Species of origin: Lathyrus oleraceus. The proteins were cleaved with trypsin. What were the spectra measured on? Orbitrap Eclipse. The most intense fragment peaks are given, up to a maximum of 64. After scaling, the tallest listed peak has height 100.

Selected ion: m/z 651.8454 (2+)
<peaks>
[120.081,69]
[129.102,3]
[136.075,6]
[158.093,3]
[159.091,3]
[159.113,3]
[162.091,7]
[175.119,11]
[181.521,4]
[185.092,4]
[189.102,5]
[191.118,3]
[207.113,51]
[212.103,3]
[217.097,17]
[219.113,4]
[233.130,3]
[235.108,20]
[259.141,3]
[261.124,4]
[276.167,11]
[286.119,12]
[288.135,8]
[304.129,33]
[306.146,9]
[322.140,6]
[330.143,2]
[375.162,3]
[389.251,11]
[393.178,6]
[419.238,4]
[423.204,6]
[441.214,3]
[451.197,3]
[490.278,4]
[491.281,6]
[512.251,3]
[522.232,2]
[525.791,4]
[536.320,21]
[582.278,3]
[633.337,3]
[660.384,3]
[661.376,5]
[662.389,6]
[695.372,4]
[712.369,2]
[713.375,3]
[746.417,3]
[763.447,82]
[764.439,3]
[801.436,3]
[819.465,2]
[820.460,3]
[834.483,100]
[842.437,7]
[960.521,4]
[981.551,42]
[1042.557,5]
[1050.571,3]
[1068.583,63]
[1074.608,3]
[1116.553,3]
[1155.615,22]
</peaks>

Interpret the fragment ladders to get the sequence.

Neutral precursor mass: 1301.676 Da, from m/z 651.8454 at charge 2+.

The y-ion series, read from the C-terminus, with a start of 19.018 (water plus a proton):
y1 175.119: +156.101 = R
y2 276.167: +101.048 = T
y3 389.251: +113.084 = L/I
y4 536.320: +147.069 = F
y6 763.447: +227.127 = a gap, perhaps A + R, or L/I + N, or Q + V
y7 834.483: +71.036 = A
y8 981.551: +147.068 = F
y9 1068.583: +87.032 = S
y10 1155.615: +87.032 = S
End of the y ladder to MH+: 147.07 = F

Start at 1.007 (a proton) and follow the b series from the N-terminus:
b2 235.108: +234.101 = a gap, perhaps A + Y, or F + S, or H + P
b3 322.140: +87.032 = S

What the steps support is FSSFA[gap 227.127]FLTR; they leave the rest open. Any L could be I.

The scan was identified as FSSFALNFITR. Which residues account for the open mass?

227.127: LN, 227.127 by calculation
Calculated mass 1301.677 Da; observed 1301.676 Da.

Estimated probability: 99%
Identified fragments:
- y7, 834.483
- y6, 763.447
- F immonium, 120.081
- y9, 1068.583
- a2, 207.113
- y8, 981.551
- b3-18, 304.129
- y10, 1155.615
- y4, 536.320
- b2, 235.108
- b2-18, 217.097
- y3, 389.251
- y1, 175.119
- y2, 276.167
- int SFA, 306.146
- int SFA-18, 288.135
- int SSFA, 393.178
- b3, 322.140
- y8^2, 491.281
- y9-18^2, 525.791
- int FA, 219.113
- y6-17, 746.417
- int FA-28, 191.118
- y5-17, 633.337
- y9-18, 1050.571
- b4-18, 451.197
- y1-17, 158.093
- y2-17, 259.141
- b5-18, 522.232